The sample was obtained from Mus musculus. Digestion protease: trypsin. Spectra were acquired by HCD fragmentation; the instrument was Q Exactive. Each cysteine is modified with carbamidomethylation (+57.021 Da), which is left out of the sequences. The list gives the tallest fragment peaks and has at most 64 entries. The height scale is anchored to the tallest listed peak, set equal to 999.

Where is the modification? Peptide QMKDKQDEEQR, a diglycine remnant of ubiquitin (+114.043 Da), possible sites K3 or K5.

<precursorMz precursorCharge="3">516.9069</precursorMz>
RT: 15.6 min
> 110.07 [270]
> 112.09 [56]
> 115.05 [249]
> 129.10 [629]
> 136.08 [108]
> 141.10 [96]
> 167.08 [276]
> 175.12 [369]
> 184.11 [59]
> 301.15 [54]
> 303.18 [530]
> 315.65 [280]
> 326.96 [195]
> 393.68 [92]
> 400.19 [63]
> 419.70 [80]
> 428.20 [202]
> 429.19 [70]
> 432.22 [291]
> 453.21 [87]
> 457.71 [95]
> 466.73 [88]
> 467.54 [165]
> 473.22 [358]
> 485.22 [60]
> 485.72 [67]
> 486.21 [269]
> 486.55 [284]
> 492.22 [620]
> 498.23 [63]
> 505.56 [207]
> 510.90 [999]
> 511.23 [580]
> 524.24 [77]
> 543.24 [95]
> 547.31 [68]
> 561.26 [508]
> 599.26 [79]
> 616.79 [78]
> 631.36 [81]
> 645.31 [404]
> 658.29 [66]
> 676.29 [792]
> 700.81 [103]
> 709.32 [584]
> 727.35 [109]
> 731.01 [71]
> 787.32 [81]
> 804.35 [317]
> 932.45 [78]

The answer is K3, corresponding to QMK[GG]DKQDEEQR. There is a fit between y7(2+) at 466.73, y8(2+) at 524.24 and y7 at 932.45 and K3, and none between y7(2+) at 466.73, y8(2+) at 524.24 and y7 at 932.45 and K5.

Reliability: 0.98
Fragment ions: {"112.09": "imm(R-17)", "175.12": "y1", "303.18": "y2", "393.68": "y6-18(2+)", "432.22": "y3", "466.73": "y7(2+)", "485.22": "b3-17", "485.72": "b7-18(2+)", "486.21": "b7-17(2+)", "510.90": "parent-18(3+)", "511.23": "parent-17(3+)", "524.24": "y8(2+)", "561.26": "y4", "599.26": "b4-18", "645.31": "y9(2+)", "676.29": "y5", "727.35": "b5-18", "787.32": "y6-17", "804.35": "y6", "932.45": "y7"}